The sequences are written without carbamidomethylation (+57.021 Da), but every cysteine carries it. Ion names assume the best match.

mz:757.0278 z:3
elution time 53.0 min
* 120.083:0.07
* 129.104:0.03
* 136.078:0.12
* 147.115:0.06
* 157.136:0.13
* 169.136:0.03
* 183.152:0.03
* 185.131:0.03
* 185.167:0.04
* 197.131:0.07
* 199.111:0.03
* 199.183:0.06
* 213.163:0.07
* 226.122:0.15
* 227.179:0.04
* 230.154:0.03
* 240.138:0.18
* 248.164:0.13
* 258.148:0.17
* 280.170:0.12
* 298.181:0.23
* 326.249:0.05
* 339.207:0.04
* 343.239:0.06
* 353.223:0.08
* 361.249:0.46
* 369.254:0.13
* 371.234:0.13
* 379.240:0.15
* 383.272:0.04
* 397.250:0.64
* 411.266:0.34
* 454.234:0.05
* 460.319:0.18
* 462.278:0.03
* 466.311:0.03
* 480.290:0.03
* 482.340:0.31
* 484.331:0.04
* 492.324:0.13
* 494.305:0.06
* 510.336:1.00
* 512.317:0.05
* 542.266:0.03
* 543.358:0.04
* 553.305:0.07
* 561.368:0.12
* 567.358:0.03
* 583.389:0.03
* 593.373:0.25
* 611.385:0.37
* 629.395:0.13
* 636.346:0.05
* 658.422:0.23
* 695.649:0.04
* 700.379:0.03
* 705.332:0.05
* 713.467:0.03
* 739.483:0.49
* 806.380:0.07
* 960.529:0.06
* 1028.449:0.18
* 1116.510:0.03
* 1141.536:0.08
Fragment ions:
120.083 F immonium
129.104 y1-H2O
136.078 Y immonium
147.115 y1
157.136 a2
185.131 b2
542.266 y4
695.649 y17³⁺
705.332 y5
806.380 y6
Proposed sequence: AIPQIDVFGEDDYTYEEHK (confidence 0.70); anything else (confidence 0.30)

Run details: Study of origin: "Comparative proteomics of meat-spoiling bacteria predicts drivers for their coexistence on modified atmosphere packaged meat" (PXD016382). Conditions of this sample: material: bacterial cells; medium: meat simulation medium; time: exponential growth phase. Proteins were subjected to digestion with trypsin. Peptides were fragmented with HCD and the spectra were recorded on Q Exactive HF-X.